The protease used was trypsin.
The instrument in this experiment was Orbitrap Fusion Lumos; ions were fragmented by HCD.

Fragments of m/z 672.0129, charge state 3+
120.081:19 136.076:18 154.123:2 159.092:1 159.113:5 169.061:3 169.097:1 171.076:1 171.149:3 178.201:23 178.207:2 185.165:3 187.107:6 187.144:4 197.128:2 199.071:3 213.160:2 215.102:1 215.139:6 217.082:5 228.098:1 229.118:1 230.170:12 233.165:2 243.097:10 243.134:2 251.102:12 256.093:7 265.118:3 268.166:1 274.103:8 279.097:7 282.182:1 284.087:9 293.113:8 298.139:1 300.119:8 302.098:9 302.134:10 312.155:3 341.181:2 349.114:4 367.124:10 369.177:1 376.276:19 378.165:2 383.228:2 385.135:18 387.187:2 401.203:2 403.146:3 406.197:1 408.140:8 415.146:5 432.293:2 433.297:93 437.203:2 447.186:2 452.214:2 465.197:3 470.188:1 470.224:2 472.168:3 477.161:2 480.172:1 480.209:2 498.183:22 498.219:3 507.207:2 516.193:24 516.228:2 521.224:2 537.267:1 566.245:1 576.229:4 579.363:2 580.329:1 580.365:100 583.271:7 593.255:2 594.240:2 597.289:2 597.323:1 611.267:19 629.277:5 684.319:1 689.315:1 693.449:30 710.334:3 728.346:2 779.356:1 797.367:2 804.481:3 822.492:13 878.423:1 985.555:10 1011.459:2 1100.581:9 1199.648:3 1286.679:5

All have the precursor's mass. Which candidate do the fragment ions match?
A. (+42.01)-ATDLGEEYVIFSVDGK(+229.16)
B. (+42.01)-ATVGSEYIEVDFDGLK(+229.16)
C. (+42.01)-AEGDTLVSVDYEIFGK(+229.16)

The answer is C. Number of matched b and y ions: 4 for A, 2 for B and 15 for C.

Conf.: very strong, 99%
Peak annotations: 376.276 (y1 +K(+229.16)) | 433.297 (y2 +G) | 580.365 (y3 +F) | 693.449 (y4 +I) | 822.492 (y5 +E) | 985.555 (y6 +Y) | 1100.581 (y7 +D) | 1199.648 (y8 +V) | 1286.679 (y9 +S) | 243.097 (b2 +(+42.01)-AE) | 300.119 (b3 +G) | 415.146 (b4 +D) | 516.193 (b5 +T) | 629.277 (b6 +L) | 728.346 (b7 +V) | 804.481 (y5-H2O) | 498.183 (b5-H2O) | 611.267 (b6-H2O) | 710.334 (b7-H2O) | 797.367 (b8-H2O) | 1011.459 (b10-H2O) | 215.102 (a2) | 159.113 (internal VS-CO) | 169.097 (internal VS-H2O) | 185.165 (internal LV-CO) | 187.107 (internal VS) | 187.144 (internal TL-CO) | 197.128 (internal TL-H2O) | 199.071 (internal DT-H2O) | 213.160 (internal LV) | 215.139 (internal TL) | 217.082 (internal DT) | 243.134 (internal EI) | 251.102 (internal DY-CO) | 256.093 (internal GDT-H2O) | 265.118 (internal YE-CO) | 274.103 (internal GDT) | 279.097 (internal DY) | 284.087 (internal EGD-H2O) | 293.113 (internal YE) | 302.098 (internal EGD) | 302.134 (internal SVD) | 378.165 (internal VDY) | 387.187 (internal GDTL) | 401.203 (internal VSVD) | 403.146 (internal EGDT) | 406.197 (internal YEI) | 408.140 (internal DYE) | 465.197 (internal SVDY) | 507.207 (internal VDYE) | 521.224 (internal DYEI) | 120.081 (imm. F) | 136.076 (imm. Y) | 230.170 (tag ion)